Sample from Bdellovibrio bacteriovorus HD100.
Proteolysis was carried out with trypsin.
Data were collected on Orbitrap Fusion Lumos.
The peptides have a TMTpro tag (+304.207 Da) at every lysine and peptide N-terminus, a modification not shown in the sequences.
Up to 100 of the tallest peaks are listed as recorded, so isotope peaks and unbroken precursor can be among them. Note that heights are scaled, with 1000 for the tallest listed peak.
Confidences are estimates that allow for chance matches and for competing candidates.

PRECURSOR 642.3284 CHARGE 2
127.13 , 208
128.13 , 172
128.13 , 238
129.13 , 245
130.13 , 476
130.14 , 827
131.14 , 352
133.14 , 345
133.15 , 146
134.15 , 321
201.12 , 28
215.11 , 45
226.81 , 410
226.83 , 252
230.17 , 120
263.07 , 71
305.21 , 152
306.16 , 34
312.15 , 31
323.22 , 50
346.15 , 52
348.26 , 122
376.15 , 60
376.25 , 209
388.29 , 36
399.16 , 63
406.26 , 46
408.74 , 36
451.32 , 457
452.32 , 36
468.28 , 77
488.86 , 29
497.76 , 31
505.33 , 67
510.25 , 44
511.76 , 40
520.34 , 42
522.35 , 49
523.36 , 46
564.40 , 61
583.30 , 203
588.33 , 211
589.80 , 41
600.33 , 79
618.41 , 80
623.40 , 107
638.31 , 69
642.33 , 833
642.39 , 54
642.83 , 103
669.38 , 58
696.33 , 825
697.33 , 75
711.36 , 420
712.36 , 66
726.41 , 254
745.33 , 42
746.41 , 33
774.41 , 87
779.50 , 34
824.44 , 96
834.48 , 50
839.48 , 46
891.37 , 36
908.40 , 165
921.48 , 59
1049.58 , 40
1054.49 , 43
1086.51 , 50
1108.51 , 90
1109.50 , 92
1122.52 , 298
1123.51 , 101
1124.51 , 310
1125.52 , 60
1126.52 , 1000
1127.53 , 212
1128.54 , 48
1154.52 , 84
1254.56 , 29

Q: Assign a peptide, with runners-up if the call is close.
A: APDWFMGR, probability 95%

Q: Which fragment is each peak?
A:
tag reporter 127.13
tag reporter 128.13
tag reporter 128.13
tag reporter 129.13
tag reporter 130.13
tag reporter 130.14
tag reporter 131.14
tag reporter 133.14
tag reporter 133.15
tag reporter 134.15
y2-NH3 215.11
whole tag 305.21
y3-NH3 346.15
a1 348.26
b1 376.25
PDW internal 399.16
y4 510.25
b3 588.33
precursor^2+ 642.33
precursor^2+ isotope 642.83
y5 696.33
y5 isotope 697.33
b4 774.41
y7-NH3 891.37
y7 908.40
b5 921.48

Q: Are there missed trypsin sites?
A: Zero.

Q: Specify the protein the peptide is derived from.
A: Phosphatidate phosphatase APP1 catalytic domain-containing protein (Bd1959, Q6MLP8), residues 77 to 84.

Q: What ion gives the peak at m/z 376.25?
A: m/z 376.25 is assigned as b1, that is, the first residue (A), charge 1+.

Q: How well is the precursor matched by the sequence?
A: That is an error of -2.4 ppm, since the calculated m/z is 642.3299.